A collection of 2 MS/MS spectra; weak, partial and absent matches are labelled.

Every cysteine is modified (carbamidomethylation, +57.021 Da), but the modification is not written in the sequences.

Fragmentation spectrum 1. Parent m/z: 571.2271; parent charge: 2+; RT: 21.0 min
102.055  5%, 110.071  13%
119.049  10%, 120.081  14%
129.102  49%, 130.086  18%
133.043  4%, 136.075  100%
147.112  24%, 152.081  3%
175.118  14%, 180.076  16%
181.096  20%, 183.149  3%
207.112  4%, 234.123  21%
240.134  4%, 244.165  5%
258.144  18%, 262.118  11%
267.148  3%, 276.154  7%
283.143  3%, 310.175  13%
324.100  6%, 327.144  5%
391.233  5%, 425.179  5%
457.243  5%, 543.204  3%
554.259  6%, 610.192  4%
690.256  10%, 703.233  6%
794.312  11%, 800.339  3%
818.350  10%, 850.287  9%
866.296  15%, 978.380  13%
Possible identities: {"YCYELDEK plus a sodium ion in place of a proton (+21.982 Da), site not determined": 0.90}
Marked peaks: 102.055 is E immonium; 129.102 is y1-H2O; 130.086 is y1-NH3; 133.043 is C(cam) immonium; 136.075 is Y immonium; 147.112 is y1; 258.144 is y2-H2O; 276.154 is y2; 324.100 is b2; 543.204 is int. YELD[+21.9819]; 800.339 is y6-H2O; 818.350 is y6; 866.296 is b6; 978.380 is y7

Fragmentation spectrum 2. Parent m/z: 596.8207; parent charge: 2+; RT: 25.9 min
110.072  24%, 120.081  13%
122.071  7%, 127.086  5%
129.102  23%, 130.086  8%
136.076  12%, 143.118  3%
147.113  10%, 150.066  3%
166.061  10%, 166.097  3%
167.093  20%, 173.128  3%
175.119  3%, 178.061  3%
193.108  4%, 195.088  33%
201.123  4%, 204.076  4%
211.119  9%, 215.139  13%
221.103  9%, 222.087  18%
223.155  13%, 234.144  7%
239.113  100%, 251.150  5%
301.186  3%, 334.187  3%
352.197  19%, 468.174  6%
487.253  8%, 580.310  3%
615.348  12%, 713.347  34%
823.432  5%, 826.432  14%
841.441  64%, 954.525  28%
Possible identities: {"THIPEVFLSK and a sodium ion in place of a proton (+21.982 Da), position not fixed by the fragments": 0.40}
Marked peaks: 110.072 is H immonium; 120.081 is F immonium; 129.102 is y1-H2O; 130.086 is y1-NH3; 147.113 is y1; 173.128 is int. LS-CO; 201.123 is int. LS; 211.119 is a2; 221.103 is b2-H2O; 223.155 is int. HI-CO; 234.144 is y2; 239.113 is b2; 251.150 is int. HI; 334.187 is b3-H2O; 352.197 is b3; 823.432 is y7-H2O; 841.441 is y7; 954.525 is y8

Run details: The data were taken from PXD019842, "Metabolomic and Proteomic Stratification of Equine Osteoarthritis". Species sampled: Equus caballus. Digestion was done with trypsin. Mass spectrometer used: Q Exactive.